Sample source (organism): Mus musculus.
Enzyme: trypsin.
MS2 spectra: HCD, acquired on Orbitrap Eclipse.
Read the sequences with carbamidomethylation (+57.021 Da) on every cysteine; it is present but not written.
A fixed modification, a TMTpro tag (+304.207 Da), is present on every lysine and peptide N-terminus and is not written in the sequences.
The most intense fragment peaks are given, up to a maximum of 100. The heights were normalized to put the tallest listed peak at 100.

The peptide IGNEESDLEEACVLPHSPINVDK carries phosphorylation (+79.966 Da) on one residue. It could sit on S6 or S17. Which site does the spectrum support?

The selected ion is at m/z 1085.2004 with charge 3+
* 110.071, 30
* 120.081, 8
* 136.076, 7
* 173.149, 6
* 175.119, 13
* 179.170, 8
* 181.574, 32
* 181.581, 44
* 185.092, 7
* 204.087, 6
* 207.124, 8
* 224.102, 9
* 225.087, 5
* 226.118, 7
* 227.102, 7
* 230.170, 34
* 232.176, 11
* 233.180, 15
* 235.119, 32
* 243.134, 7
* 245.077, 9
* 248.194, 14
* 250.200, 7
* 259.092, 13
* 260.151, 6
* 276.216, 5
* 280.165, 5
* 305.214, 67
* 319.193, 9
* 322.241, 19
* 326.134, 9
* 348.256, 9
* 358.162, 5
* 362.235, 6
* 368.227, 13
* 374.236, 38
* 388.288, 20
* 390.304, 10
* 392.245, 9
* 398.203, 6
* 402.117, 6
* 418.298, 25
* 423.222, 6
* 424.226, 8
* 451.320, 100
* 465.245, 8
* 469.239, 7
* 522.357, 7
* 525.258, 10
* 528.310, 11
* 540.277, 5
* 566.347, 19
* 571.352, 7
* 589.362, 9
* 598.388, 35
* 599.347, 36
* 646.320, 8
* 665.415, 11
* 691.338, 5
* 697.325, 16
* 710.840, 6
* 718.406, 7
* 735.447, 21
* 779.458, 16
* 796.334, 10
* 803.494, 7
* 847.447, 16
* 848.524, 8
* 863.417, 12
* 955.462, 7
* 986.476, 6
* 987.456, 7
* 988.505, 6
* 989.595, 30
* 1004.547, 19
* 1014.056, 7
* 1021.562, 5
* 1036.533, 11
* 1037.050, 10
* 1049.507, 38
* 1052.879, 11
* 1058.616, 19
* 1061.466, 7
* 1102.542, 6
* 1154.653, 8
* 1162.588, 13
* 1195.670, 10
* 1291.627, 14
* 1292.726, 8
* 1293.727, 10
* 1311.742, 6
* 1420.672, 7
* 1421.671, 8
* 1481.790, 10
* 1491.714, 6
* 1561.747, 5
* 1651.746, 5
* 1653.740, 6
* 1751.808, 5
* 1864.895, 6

The modification is assigned to S17: IGNEESDLEEACVLPHS(ph)PINVDK. S17 fits b7 at 1049.507, b8 at 1162.588 and b9 at 1291.627; the alternative, S6, fails to.

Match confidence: confident, 99%
Fragment matches:
mz,ion
110.071,imm. H
305.214,tag ion
358.162,int(DLE)
390.304,a1
402.117,int(PHS(ph))
418.298,b1
451.320,y1
566.347,y2
571.352,b3-H2O
589.362,b3
665.415,y3
718.406,b4
779.458,y4
847.447,b5
989.595,y6
1049.507,b7
1058.616,y7-H3PO4
1162.588,b8
1195.670,y8-H3PO4
1291.627,b9
1292.726,y9-H3PO4
1293.727,y9-H3PO4 M+1
1420.672,b10
1421.671,b10 M+1
1491.714,b11
1651.746,b12